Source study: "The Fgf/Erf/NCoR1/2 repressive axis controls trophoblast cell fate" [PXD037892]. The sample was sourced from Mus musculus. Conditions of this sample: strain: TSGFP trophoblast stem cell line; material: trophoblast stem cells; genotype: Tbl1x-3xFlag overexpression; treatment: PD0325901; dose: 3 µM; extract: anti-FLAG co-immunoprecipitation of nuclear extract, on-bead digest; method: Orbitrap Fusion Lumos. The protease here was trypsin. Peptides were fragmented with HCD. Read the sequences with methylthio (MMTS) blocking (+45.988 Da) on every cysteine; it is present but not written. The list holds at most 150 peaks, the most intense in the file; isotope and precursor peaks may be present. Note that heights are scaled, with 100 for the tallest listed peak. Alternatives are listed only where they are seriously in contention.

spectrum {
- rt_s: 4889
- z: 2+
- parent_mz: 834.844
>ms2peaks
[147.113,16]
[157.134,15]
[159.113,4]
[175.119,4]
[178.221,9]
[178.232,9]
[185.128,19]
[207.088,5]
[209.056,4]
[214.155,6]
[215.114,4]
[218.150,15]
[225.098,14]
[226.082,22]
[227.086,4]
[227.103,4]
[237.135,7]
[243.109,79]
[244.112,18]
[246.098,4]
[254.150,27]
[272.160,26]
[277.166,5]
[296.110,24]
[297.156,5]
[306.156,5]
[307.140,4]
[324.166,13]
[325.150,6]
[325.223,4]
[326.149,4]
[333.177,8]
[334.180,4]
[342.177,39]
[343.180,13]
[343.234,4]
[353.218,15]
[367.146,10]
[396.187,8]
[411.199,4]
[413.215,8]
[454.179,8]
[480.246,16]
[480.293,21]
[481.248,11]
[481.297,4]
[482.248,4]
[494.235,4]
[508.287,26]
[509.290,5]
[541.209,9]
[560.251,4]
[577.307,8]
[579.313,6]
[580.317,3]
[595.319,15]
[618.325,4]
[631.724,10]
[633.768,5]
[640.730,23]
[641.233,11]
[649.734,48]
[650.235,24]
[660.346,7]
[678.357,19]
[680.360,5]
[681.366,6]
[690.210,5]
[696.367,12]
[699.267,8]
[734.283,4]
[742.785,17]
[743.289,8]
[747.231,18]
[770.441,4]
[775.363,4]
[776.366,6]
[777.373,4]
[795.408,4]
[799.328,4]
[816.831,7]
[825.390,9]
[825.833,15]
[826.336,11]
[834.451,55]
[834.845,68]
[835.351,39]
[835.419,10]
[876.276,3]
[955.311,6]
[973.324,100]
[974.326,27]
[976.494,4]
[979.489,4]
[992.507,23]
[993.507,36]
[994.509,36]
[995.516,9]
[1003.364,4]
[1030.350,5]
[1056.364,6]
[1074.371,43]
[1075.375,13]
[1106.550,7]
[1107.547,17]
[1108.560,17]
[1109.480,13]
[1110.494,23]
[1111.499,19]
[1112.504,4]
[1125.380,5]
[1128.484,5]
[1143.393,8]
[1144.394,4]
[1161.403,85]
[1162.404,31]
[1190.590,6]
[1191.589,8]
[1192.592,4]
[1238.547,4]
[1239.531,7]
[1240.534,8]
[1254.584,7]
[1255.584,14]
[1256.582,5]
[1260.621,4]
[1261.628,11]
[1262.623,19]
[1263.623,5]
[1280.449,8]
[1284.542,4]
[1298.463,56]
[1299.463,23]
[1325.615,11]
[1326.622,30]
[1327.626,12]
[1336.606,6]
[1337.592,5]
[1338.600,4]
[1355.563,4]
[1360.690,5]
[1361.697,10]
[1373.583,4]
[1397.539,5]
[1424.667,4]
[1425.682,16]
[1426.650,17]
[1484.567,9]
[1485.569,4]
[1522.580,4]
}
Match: AISVHSTPEGCSSACK
Est. probability: 0.99
Runners-up: none
Modifications: only the fixed ones
Elemental formula: C65H109N19O24S4
Calculated monoisotopic mass: 1667.6776 Da
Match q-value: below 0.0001
From protein: Insulin-like growth factor 2 mRNA-binding protein 1 (Igf2bp1, O88477)
Location: 243-258
Residues the ladder does not order: none
Interpreted peaks: 147.11 (y1), 157.13 (a2), 185.13 (b2), 207.09 (HS-H2O internal), 225.10 (HS internal), 227.10 (PE internal), 237.14 (VH internal), 254.15 (b3-H2O), 272.16 (b3), 296.11 (y2), 306.16 (SVH-H2O internal), 324.17 (SVH internal), 326.15 (HST internal), 353.22 (b4-H2O), 367.15 (y3), 411.20 (SVHS internal), 454.18 (y4), 480.29 (a5), 481.30 (a5 iso1), 508.29 (b5), 509.29 (b5 iso1), 541.21 (y5), 577.31 (b6-H2O), 595.32 (b6), 640.73 (y12-H2O++), 641.23 (y12-H2O++ iso1), 649.73 (y12++), 650.24 (y12++ iso1), 678.36 (b7-H2O), 690.21 (y6), 696.37 (b7), 699.27 (y13++), 742.79 (y14++), 743.29 (y14++ iso1), 747.23 (y7), 799.33 (y15++), 825.83 (parent-H2O++), 826.34 (parent-H2O++ iso1), 834.85 (parent++), 835.35 (parent++ iso1), 876.28 (y8), 955.31 (y9-H2O), 973.32 (y9), 974.33 (y9 iso1), 979.49 (b10), 1056.36 (y10-H2O), 1074.37 (y10), 1075.38 (y10 iso1), 1128.48 (b11), 1143.39 (y11-H2O), 1144.39 (y11-H2O iso1), 1161.40 (y11), 1162.40 (y11 iso1), 1280.45 (y12-H2O), 1284.54 (b13-H2O), 1298.46 (y12), 1299.46 (y12 iso1), 1355.56 (b14-H2O), 1373.58 (b14), 1397.54 (y13), 1484.57 (y14), 1485.57 (y14 iso1), 1522.58 (b15)